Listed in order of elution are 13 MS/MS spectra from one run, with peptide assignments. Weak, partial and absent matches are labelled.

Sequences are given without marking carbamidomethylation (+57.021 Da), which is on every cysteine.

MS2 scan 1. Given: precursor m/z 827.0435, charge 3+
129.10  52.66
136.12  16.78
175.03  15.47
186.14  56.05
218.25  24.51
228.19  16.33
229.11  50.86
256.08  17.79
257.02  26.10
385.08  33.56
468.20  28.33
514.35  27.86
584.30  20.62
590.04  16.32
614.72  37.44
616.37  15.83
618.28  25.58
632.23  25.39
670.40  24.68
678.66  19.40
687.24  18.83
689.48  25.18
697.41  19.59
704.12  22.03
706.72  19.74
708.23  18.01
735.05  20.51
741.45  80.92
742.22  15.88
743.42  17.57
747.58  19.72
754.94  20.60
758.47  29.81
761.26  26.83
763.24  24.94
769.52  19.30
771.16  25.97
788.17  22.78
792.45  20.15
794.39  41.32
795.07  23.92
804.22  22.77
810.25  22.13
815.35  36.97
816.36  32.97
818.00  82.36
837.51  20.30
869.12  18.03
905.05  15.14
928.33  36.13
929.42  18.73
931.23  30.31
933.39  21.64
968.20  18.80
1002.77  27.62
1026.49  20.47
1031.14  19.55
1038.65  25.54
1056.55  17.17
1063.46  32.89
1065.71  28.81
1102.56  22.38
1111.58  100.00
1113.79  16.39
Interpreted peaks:
218.25  y2 +AK
689.48  y6
1063.46  y10
590.04  y11++ +D
704.12  y13++ +DI
761.26  y14++ +N
804.22  y15++ +S
869.12  y16++ +E
1111.58  y21++
741.45  y21+++
186.14  b3 +AGG
257.02  b4 +A
708.23  b15++
758.47  y7-H2O
129.10  b2 or y1-H2O
Proposed sequence: AGGAPGTETESNDIDETGSDEKVAK isolated at M+1
Assignment confidence: 99%
Bonds covered: 10 of 24 | Taxon: Drosophila melanogaster

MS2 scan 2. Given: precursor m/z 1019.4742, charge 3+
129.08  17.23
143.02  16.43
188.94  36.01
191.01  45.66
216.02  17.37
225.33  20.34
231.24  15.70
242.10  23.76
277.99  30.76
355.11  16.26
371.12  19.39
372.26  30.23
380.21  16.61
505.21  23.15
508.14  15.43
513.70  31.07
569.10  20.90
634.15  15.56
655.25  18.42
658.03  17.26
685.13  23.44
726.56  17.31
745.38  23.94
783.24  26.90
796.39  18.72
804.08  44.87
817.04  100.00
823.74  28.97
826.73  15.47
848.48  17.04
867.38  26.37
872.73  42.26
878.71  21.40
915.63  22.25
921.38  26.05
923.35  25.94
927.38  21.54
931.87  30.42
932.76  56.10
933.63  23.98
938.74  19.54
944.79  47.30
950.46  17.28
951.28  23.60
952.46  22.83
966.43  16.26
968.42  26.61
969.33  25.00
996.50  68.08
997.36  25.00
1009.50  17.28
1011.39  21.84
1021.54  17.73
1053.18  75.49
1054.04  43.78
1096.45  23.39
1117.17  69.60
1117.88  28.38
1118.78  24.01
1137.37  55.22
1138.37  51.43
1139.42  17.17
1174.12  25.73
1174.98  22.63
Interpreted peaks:
191.01  y2 +TA
277.99  y3 +S
508.14  y5 +TE
1009.50  b11
505.21  b11++
1137.37  b12 +Q
569.10  b12++
804.08  b16++
931.87  b19++ +GAQ
996.50  b20++ +E
1053.18  b21++ +L
1117.17  b22++ +Q
1174.12  b23++ +N
817.04  b24+++ +T
Proposed sequence: KPNGPGGGSEQQPEKN[Deamidated]GAQELQNTTTESTA
Assignment confidence: 80%
Close rivals: KPNGPGGGSEQQPEKNGAQ[Deamidated]ELQNTTTESTA 10%; none of these 10%
Taxon: Drosophila melanogaster

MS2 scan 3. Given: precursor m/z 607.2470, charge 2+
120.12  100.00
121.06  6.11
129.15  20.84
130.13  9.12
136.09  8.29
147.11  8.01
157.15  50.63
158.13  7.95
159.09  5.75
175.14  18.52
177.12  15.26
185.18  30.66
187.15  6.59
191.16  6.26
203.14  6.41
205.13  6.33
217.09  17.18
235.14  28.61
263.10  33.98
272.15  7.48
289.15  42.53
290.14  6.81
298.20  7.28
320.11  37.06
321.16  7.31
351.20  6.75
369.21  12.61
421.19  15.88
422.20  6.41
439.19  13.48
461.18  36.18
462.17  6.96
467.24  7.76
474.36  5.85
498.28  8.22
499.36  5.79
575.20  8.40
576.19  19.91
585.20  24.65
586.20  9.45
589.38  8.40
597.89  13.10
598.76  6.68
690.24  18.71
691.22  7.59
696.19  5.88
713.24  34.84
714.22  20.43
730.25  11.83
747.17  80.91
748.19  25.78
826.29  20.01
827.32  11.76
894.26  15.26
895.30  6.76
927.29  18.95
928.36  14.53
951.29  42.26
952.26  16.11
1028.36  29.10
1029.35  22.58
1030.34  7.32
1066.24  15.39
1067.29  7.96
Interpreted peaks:
175.14  y1 +R
289.15  y2 +N
461.18  y4 +GD
576.19  y5 +N[Deamidated]
690.24  y6 +N
747.17  y7 +G
894.26  y8 +F
951.29  y9 +G
263.10  b2 +FD
320.11  b3 +G
467.24  b4 +F
157.15  y1-H2O
272.15  y2-NH3
730.25  y7-NH3
235.14  a2
439.19  a4
462.17  y4 13C
691.22  y6 13C
748.19  y7 13C
895.30  y8 13C
952.26  y9 13C
Proposed sequence: FDGFGNN[Deamidated]GDNR
Assignment confidence: 95%
Bonds covered: 8 of 10 | Taxon: Drosophila melanogaster

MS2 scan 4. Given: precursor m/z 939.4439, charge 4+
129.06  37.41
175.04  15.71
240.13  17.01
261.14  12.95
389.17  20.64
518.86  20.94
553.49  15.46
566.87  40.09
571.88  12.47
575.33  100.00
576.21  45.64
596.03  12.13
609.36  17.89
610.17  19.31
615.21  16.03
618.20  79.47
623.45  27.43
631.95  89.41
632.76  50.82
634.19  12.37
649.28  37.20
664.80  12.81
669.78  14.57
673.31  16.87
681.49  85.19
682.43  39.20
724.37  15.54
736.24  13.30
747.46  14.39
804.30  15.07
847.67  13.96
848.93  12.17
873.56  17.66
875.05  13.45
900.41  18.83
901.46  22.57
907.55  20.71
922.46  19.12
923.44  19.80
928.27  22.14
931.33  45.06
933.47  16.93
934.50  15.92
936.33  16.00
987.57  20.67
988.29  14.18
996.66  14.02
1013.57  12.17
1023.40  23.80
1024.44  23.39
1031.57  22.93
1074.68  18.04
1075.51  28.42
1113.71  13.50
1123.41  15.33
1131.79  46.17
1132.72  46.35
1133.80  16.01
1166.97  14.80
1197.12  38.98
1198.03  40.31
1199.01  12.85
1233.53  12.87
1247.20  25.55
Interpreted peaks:
261.14  y2 +NK
389.17  y3 +Q
649.28  y5 +PY
736.24  y6 +S
936.33  y8 +SL
1023.40  y9 +S
1233.53  y11 +PI
931.33  y17++
987.57  y18++ +I
1074.68  y20++ +SS
1131.79  y21++ +N
1197.12  y22++ +M
922.46  b8
518.86  b9++ +N
747.46  b13++
804.30  b14++ +N
129.06  y1-H2O
240.13  b2-H2O
Proposed sequence: KEPSHNNN[Deamidated]NNIVMNSSINSGMTHPISSLSPYQNK
Assignment confidence: 25%
Close rivals: KEPSHNN[Deamidated]NNNIVMNSSINSGMTHPISSLSPYQNK 20%; KEPSHN[Deamidated]NNNNIVMNSSINSGMTHPISSLSPYQNK 20%; KEPSHNNNN[Deamidated]NIVMNSSINSGMTHPISSLSPYQNK 10%; none of these 25%

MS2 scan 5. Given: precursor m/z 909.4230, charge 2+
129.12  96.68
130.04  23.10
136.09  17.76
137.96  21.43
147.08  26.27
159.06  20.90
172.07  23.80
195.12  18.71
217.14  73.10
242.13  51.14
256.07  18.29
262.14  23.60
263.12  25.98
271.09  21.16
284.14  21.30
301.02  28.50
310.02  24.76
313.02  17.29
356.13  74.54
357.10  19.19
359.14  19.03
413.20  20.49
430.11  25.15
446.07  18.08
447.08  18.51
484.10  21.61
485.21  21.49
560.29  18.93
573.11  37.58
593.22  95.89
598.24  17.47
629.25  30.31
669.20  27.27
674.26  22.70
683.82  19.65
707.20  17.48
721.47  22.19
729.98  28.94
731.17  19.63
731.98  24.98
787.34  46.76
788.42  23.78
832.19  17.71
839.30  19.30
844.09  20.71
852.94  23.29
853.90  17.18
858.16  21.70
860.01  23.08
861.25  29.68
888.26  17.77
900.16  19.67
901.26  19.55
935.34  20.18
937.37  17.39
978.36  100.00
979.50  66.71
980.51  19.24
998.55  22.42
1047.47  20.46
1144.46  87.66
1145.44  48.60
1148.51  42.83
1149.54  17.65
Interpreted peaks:
147.08  y1 +K
310.02  y2 +Y
593.22  y4 +PW
861.25  y6 +MH
1047.47  y8 +SV
1144.46  y9 +P
573.11  y9++
729.98  y12++ +GQE
787.34  y13++ +N[Deamidated]
674.26  b6
858.16  b8 +PS
217.14  a2
900.16  parent-H2O++
136.09  immonium Y
159.06  immonium W
1145.44  y9 13C
Proposed sequence: MIN[Deamidated]GQEPSVMHPWYK
Assignment confidence: 55%
Close rivals: MINGQ[Deamidated]EPSVMHPWYK 40%
Taxon: Drosophila melanogaster

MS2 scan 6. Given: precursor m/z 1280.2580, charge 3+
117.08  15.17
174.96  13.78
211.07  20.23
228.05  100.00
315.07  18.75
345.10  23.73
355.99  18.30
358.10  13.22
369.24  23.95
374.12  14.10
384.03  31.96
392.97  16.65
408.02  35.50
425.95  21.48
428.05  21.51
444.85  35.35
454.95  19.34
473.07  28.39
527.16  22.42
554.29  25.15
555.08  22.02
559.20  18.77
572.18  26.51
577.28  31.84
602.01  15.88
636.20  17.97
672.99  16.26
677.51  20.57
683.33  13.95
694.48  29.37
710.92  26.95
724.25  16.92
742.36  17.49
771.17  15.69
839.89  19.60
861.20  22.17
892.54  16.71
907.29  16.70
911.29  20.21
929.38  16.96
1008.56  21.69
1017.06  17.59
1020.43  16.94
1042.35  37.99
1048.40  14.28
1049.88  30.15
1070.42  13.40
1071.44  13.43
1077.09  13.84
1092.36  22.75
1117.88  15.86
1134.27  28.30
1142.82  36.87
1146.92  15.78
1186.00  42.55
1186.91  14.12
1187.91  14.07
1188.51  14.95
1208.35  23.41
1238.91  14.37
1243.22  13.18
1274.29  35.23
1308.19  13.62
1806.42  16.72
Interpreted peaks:
174.96  y1 +R
392.97  y3 +MS
577.28  y5 +AI
907.29  y8 +TND
1008.56  y9 +T
710.92  y13++
1142.82  y22++
1186.00  y23++ +S
1308.19  y25++ +EN[Deamidated]
1806.42  y35++
228.05  b2 +VQ
315.07  b3 +S
473.07  b5 +SA
572.18  b6 +V
559.20  y5-H2O
211.07  b2-NH3
384.03  b4-H2O
742.36  b8-H2O
374.12  a4
1092.36  y21++ or y10-NH3
1274.29  parent-H2O+++
Proposed sequence: VQSSAVTSSMFVEN[Deamidated]STTSSSVITSSSHTTTNDAIMSR
Assignment confidence: 80%
Close rivals: none of these 20%

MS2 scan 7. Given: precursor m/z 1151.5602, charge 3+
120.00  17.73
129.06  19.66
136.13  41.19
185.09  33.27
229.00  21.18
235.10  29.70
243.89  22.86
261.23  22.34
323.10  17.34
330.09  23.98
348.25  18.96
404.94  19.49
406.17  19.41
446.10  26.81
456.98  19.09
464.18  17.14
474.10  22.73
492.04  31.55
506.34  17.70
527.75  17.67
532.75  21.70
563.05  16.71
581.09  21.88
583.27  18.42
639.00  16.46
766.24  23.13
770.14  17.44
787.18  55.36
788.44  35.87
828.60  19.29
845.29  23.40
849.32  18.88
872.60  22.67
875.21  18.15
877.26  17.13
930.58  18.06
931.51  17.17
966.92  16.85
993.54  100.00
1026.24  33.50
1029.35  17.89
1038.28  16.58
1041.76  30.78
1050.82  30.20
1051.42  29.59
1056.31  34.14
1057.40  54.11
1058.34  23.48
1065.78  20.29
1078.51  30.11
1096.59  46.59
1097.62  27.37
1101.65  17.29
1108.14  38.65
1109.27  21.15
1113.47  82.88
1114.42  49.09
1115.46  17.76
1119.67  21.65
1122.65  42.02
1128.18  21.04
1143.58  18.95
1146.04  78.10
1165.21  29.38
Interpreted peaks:
1056.31  y9
1113.47  y10 +G
993.54  y18++
1050.82  y19++ +N[Deamidated]
1165.21  y21++ +LD
1122.65  y31+++
185.09  b2 +SP
404.94  b4 +YG
492.04  b5 +S
1057.40  b20++
845.29  y7-NH3
330.09  b3-H2O
877.26  b9-H2O
474.10  y3 or b5-H2O
136.13  immonium Y
1114.42  y10 13C
Proposed sequence: SPYGSSSTQQTLDN[Deamidated]GQLNPHLLGPPTAESLWR
Assignment confidence: 80%
Close rivals: SPYGSSSTQQTLDNGQLN[Deamidated]PHLLGPPTAESLWR 5%; none of these 15%
Taxon: Drosophila melanogaster

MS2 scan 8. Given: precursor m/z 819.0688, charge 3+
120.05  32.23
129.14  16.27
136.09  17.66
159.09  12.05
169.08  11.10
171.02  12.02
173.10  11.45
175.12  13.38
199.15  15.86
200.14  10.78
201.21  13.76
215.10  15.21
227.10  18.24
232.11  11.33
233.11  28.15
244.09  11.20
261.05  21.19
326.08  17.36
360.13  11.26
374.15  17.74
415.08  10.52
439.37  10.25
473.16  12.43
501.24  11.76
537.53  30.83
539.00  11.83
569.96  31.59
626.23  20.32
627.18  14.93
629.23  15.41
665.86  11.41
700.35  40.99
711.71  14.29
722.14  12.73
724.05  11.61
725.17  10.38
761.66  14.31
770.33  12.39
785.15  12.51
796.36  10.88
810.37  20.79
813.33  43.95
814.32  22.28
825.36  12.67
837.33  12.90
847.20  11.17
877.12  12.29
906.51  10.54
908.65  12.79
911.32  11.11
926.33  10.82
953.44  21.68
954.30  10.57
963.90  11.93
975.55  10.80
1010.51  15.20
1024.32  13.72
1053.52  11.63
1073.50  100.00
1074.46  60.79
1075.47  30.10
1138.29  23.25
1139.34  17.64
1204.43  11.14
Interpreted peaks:
175.12  y1 +R
232.11  y2 +G
501.24  y5 +VAV
629.23  y6 +Q
700.35  y7 +A
1073.50  y10 +PYI
537.53  y10++
1204.43  y11 +M
171.02  b2 +IG
415.08  b4 +ED
1024.32  b10
1138.29  b11 +N
569.96  b11++
626.23  b12++ +L
215.10  y2-NH3
136.09  immonium Y
1074.46  y10 13C
1139.34  b11 13C
Proposed sequence: IGEDPN[Deamidated]GEPNNLMPYIAQVAVGR
Assignment confidence: 90%
Bonds covered: 11 of 22 | Taxon: Drosophila melanogaster

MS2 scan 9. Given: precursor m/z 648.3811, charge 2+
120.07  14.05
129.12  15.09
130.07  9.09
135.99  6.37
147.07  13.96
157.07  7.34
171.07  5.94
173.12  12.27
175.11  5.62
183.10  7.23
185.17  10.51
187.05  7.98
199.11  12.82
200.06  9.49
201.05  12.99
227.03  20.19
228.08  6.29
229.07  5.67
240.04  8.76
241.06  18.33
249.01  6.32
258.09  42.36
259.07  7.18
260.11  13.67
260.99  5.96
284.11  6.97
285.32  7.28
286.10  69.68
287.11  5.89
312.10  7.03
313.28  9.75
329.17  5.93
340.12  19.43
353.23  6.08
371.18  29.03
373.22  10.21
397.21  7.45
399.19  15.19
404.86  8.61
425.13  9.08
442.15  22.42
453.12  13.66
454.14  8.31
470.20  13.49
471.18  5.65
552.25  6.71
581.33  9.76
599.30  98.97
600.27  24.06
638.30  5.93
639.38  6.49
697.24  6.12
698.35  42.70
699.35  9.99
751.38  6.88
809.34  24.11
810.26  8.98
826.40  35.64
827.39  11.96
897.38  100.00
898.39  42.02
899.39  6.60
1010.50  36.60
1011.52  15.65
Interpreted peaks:
147.07  y1 +K
260.11  y2 +L
373.22  y3 +I
599.30  y5 +PE
698.35  y6 +V
826.40  y7 +Q
897.38  y8 +A
1010.50  y9 +L
173.12  b2 +N[Deamidated]G
286.10  b3 +L
399.19  b4 +L
470.20  b5 +A
697.24  b7 +QV
129.12  y1-H2O
581.33  y5-H2O
404.86  y7-H2O++
453.12  b5-NH3
258.09  a3
371.18  a4
442.15  a5
639.38  parent-H2O++
471.18  b5 13C
600.27  y5 13C
699.35  y6 13C
827.39  y7 13C
898.39  y8 13C
1011.52  y9 13C
Proposed sequence: N[Deamidated]GLLAQVPEILK
Assignment confidence: 98%
Bonds covered: 9 of 11 | Taxon: Drosophila melanogaster

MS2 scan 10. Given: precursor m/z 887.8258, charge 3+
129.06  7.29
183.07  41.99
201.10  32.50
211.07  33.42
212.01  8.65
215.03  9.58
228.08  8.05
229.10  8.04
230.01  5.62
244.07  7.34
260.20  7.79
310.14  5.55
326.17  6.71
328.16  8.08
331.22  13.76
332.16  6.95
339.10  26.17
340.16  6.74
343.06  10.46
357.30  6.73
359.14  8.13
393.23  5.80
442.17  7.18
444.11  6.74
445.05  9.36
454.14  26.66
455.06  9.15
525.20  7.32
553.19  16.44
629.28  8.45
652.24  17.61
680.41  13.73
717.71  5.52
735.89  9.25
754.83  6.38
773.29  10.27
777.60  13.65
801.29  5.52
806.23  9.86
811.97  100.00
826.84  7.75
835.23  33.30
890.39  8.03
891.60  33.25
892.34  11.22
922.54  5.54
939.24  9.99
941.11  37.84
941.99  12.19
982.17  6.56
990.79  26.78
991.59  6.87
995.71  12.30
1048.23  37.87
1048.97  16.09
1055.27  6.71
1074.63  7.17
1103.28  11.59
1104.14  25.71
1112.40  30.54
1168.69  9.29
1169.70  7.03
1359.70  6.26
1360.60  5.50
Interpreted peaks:
260.20  y2 +LK
331.22  y3 +A
445.05  y8++
1359.70  y12
680.41  y12++
777.60  y14++ +GH
835.23  y15++ +N[Deamidated]
891.60  y16++ +I
941.11  y17++ +V
990.79  y18++ +V
1048.23  y19++ +D
1112.40  y20++ +Q
1168.69  y21++ +L
811.97  y22+++ +P
326.17  b3 +EVP
652.24  b12++
129.06  y1-H2O
1103.28  y20-H2O++
211.07  b2-H2O
201.10  a2
1360.60  y12 13C
Proposed sequence: EVPLQDVVIN[Deamidated]GHPNFIPYALLALK
Assignment confidence: 90%
Bonds covered: 13 of 23

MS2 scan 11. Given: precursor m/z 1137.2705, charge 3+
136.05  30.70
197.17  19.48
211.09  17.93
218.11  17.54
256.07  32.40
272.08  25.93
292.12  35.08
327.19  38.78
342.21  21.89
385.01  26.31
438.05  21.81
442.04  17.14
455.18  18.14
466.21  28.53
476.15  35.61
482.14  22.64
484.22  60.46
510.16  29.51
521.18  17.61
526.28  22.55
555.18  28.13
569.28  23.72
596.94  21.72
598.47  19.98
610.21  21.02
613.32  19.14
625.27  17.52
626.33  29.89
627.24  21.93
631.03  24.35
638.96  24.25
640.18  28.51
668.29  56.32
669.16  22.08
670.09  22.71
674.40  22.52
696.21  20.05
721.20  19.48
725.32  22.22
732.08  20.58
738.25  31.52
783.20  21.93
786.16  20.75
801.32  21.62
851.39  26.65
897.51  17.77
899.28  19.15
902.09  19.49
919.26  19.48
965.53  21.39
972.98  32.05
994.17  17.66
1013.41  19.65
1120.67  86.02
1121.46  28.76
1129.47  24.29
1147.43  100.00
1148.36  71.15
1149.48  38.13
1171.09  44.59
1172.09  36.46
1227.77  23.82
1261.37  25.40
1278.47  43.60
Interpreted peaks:
218.11  y2 +AK
521.18  y5 +STD
721.20  y7 +SL
972.98  y19++
1120.67  y22++ +PVV
1171.09  y23++ +T
1278.47  y25++ +TL
256.07  b3 +AAL
484.22  b5 +VE
555.18  b6 +A
668.29  b7 +L
725.32  b8 +G
1129.47  b23++
919.26  y9-H2O
466.21  b5-H2O
1227.77  y24++ or b25-H2O++
669.16  b7 13C
Proposed sequence: AALVEALGETLTPVVSVAIHGTQITTDSLSTDAK isolated at M+1
Assignment confidence: 85%
Close rivals: none of these 15%
Bonds covered: 13 of 33 | Taxon: Drosophila melanogaster

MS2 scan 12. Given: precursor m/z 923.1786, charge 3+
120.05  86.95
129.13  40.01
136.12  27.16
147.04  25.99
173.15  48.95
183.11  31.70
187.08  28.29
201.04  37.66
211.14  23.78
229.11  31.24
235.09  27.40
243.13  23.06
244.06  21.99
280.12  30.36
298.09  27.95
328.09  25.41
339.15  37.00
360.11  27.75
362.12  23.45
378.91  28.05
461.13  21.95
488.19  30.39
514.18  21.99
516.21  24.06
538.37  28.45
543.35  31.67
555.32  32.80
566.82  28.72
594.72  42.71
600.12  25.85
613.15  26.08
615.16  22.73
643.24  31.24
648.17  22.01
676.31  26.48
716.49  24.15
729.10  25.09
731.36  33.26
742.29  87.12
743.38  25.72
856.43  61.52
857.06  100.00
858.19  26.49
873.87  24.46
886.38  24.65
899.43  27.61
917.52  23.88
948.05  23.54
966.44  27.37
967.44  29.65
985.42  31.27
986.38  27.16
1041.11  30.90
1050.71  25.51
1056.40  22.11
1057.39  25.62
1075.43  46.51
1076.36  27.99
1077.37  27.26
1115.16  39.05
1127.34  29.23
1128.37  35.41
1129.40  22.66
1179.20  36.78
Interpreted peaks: -
Proposed sequence: unknown

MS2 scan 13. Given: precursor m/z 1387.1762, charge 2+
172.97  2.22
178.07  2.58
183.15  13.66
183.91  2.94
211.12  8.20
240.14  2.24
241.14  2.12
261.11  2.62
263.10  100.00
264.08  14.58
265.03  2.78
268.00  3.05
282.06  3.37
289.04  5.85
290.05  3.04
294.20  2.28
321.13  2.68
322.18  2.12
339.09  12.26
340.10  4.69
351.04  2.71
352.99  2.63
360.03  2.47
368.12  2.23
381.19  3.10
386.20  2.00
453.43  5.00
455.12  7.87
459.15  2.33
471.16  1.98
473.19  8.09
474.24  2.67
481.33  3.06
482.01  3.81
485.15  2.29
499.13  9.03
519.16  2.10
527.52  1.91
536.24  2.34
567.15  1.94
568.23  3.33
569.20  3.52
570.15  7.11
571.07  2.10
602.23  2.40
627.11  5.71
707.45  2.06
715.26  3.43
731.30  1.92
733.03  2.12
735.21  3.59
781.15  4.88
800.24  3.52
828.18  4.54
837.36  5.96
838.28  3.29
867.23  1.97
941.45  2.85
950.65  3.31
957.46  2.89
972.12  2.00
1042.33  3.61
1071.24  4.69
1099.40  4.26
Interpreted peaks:
263.10  y2 +PF
473.19  y4 +PI
1099.40  y10
211.12  b2 +LP
568.23  b5 +IED
941.45  b8 +PYL
455.12  y4-H2O
183.15  a2
800.24  a7
474.24  y4 13C
Proposed sequence: LPIEDPYLEDDGGFLGPLACQPIPF
Assignment confidence: 90%
Bonds covered: 6 of 24 | Taxon: Drosophila melanogaster

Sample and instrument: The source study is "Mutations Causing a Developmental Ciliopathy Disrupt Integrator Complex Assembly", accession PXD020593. Species in the dataset: Drosophila melanogaster and Homo sapiens. Conditions of this sample: strain: S2. enzyme=trypsin. Data were collected on Orbitrap Fusion. Low-resolution MS/MS; allow 0.5 m/z on fragment masses.